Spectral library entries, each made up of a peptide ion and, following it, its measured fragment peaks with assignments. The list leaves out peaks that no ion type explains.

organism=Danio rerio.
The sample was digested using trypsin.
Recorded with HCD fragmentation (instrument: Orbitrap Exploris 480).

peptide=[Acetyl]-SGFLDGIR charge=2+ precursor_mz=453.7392
120.081 100 imm F
130.051 4 b1
169.061 9 b2-H2O
175.120 14 y1
177.102 29 internal GF-CO
205.098 7 internal GF
306.146 8 a3
334.144 10 b3
345.225 55 y3
443.227 4 y4-NH3
460.253 55 y4
573.335 87 y5
777.427 16 y7
ID confidence: almost certain

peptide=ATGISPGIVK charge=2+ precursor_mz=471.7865
129.102 16 y1-H2O
130.087 7 y1-NH3
145.097 63 a2
147.113 18 y1
155.082 19 b2-H2O
159.077 10 internal TG
167.081 9 internal SP-H2O
173.092 40 b2
185.092 29 internal SP
185.165 43 internal IV-CO
201.124 10 internal IS
202.119 14 a3
212.103 82 b3-H2O
213.160 16 internal IV
230.114 67 b3
242.114 8 internal SPG
246.182 15 y2
268.164 11 internal PGI
315.204 11 a4
325.189 11 b4-H2O
343.198 16 b4
355.199 14 internal GISP
367.234 6 internal PGIV
416.289 6 y4
513.339 77 y5
582.367 8 y6-H2O
600.373 96 y6
713.461 15 y7
770.477 100 y8
ID confidence: almost certain

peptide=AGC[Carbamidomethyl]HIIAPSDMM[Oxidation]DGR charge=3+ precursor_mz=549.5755
110.071 100 imm H
175.120 26 y1
232.140 51 y2
300.121 19 internal PSD
426.156 37 b4
462.684 36 y8^2
494.205 49 y4
511.248 43 a5
539.237 80 b5
561.245 34 y5-CH4SO
652.324 61 b6
676.272 32 y6-CH4SO
695.371 21 a7
723.363 90 b7
740.276 31 y6
763.305 38 y7-CH4SO
827.304 50 y7
860.364 29 y8-CH4SO
924.365 29 y8
ID confidence: highly likely
Runners-up: AGC[Carbamidomethyl]HIIAPSDM[Oxidation]MDGR [less likely]